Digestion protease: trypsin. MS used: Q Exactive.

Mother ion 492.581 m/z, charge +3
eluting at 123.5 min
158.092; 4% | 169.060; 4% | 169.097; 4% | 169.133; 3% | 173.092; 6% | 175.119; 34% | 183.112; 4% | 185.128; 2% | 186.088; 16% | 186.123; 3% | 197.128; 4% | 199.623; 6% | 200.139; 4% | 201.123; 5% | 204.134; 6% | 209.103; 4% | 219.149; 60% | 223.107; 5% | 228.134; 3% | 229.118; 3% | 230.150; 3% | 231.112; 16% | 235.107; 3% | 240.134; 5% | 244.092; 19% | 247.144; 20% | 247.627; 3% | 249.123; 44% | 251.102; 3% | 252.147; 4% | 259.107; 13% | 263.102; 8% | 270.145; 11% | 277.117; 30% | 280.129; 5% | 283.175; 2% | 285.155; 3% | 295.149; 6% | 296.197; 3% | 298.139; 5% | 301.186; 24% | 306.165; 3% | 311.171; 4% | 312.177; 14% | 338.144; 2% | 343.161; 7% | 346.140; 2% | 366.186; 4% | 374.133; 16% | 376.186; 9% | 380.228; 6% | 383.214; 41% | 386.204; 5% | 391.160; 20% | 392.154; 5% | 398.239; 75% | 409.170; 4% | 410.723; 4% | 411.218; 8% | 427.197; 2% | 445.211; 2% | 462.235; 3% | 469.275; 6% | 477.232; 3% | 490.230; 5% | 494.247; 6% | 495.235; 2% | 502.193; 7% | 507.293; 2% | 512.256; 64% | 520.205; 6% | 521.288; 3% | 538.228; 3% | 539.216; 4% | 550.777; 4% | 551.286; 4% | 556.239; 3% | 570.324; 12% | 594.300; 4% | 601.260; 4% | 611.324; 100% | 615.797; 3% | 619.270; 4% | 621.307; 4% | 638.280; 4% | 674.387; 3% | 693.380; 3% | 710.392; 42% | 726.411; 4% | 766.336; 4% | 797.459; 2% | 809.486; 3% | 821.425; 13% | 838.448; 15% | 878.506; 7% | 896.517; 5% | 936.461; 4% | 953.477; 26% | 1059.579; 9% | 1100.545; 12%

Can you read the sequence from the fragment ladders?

In neutral form, the 3+ precursor at m/z 492.581 has a mass of 1474.721 Da.

y series, read from the C-terminus, beginning at water plus a proton (19.018):
y1 175.119: +156.101 = R
y2 312.177: +137.058 = H
y3 383.214: +71.037 = A
y4 512.256: +129.042 = E
y5 611.324: +99.068 = V
y6 710.392: +99.068 = V
y7 838.448: +128.056 = Q
y8 953.477: +115.029 = D
y9 1100.545: +147.068 = F
The last y ion falls 375.18 short of MH+, which corresponds to a gap, not read here

From the N-terminus, the b series, with one proton (1.007) as its origin:
b2 247.144: +246.137 = a mass that would fit F + V
b3 376.186: +129.042 = E
b5 638.280: +262.094 = a mass that would fit D + F, or M + M
b6 766.336: +128.056 = Q

Putting the steps together: [246.137]EFDQVVEAHR. This is not a full sequence.

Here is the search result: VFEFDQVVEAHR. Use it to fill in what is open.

VF weighs 246.137, for the gap of 246.137.
Whole peptide: calculated 1474.720 Da, measured 1474.721.

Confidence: confident
Identified fragments: 611.324 (y5), 512.256 (y4), 219.149 (a2), 249.123 (FE-CO internal), 710.392 (y6), 383.214 (y3), 175.119 (y1), 277.117 (FE internal), 953.477 (y8), 247.144 (b2), 391.160 (FDQ internal), 244.092 (DQ internal), 838.448 (y7), 312.177 (y2), 259.107 (FE-H2O internal), 821.425 (y7-NH3), 1100.545 (y9), 376.186 (b3), 263.102 (FD internal), 411.218 (y7-NH3²⁺), 343.161 (DQV internal), 494.247 (y4-H2O), 295.149 (y2-NH3), 520.205 (EFDQ internal), 490.230 (FDQV internal), 201.123 (VE-CO internal), 209.103 (AH internal), 539.216 (FEFD internal), 366.186 (y3-NH3), 594.300 (y5-NH3), 158.092 (y1-NH3), 200.139 (QV-CO internal), 550.777 (y9²⁺), 638.280 (b5), 766.336 (b6), 410.723 (y7-H2O²⁺), 229.118 (VE internal), 247.627 (y4-H2O²⁺), 235.107 (FD-CO internal), 228.134 (QV internal), 306.165 (y5²⁺), 495.235 (y4-NH3), 338.144 (EAH internal)
Further peaks fit a co-eluting peptide: ANVTKPVVSYIAGVTAPPGK (4+, m/z 493.03): 186.088 (b2), 204.134 (y2), 285.155 (b3), 301.186 (y3), 386.204 (b4), 398.239 (y4), 469.275 (y5), 570.324 (y6), 726.411 (y8), 809.486 (b8), 896.517 (b9), 1059.579 (b10)